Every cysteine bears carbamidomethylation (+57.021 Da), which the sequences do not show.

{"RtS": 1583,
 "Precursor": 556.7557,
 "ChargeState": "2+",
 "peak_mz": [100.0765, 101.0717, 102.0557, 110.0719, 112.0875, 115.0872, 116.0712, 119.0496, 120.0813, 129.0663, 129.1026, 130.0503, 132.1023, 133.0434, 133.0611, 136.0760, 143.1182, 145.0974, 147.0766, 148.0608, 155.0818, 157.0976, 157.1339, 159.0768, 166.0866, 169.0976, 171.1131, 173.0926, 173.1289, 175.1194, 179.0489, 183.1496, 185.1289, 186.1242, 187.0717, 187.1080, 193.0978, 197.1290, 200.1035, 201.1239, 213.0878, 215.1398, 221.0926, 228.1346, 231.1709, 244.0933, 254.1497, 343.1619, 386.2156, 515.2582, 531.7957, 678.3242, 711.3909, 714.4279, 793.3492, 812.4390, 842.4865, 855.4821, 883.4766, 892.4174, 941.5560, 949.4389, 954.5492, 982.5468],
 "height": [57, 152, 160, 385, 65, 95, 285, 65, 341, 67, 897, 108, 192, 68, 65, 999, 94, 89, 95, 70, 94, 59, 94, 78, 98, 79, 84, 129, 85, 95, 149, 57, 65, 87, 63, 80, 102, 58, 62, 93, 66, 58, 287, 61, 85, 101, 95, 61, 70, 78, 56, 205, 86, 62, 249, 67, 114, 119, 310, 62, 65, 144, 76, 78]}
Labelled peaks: 102.0557 [immonium E], 112.0875 [immonium R-NH3], 116.0712 [y1], 136.0760 [immonium Y], 193.0978 [a2], 213.0878 [y2-NH3], 221.0926 [b2], 386.2156 [y3], 515.2582 [y4], 678.3242 [y5], 793.3492 [y6], 892.4174 [y7], 949.4389 [y8]
Candidates:
#1 YGVDYERNP 0.99
Formula: C49H69N13O17
Mass error: +3.1 ppm
Share of listed intensity explained: 32%
Measured neutral mass: 1111.497 Da

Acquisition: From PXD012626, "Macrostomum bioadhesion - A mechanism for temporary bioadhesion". The specimen is from Macrostomum lignano. Experimental condition: strain: DV1; material: tail tissue; extract: deglycosylated. The protein sample was treated with Lys-N for digestion. MS/MS on Q Exactive, fragmentation by HCD.